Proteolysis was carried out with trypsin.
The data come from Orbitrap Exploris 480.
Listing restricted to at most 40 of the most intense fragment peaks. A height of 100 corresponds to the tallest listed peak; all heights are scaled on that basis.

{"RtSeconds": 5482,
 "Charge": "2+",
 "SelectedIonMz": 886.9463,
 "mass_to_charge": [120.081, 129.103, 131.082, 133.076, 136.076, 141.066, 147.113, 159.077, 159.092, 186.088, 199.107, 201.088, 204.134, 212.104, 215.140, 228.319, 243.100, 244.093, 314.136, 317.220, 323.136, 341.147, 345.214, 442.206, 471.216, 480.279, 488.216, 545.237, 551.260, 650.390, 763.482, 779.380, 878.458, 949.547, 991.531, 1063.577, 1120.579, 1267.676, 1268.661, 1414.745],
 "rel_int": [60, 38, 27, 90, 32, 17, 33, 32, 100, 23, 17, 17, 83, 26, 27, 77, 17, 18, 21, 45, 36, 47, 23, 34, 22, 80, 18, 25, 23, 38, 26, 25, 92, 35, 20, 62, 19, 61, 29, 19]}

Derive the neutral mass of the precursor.
The value is 1771.878 Da, the product of (m/z − 1.00728) and 2.

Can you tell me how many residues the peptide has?
A total of 17 residues.

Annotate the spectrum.
- 147.113: y1
- 204.134: y2
- 317.220: y3
- 480.279: y4
- 650.390: y6
- 763.482: y7
- 949.547: y9
- 1063.577: y10
- 1267.676: y12
- 1414.745: y13
- 201.088: b2
- 129.103: y1-H2O
- 341.147: b4-H2O
- 488.216: b5-H2O
- 545.237: b6-H2O
- 131.082: internal GT-CO
- 141.066: internal GT-H2O
- 159.077: internal GT
- 186.088: internal NA
- 120.081: imm F
- 136.076: imm Y

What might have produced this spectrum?
- EAGTFGFNADLGIYIGK - 99%

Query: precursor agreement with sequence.
m/z calculated: 886.9463. Resulting error: 0.0 ppm.

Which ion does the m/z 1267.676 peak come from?
It is y12 at m/z 1267.676: the last 12 residues (GFNADLGIYIGK), charge 1+.

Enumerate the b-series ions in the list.
b2.

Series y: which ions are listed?
y1, y2, y3, y4, y6, y7, y9, y10, y12 and y13.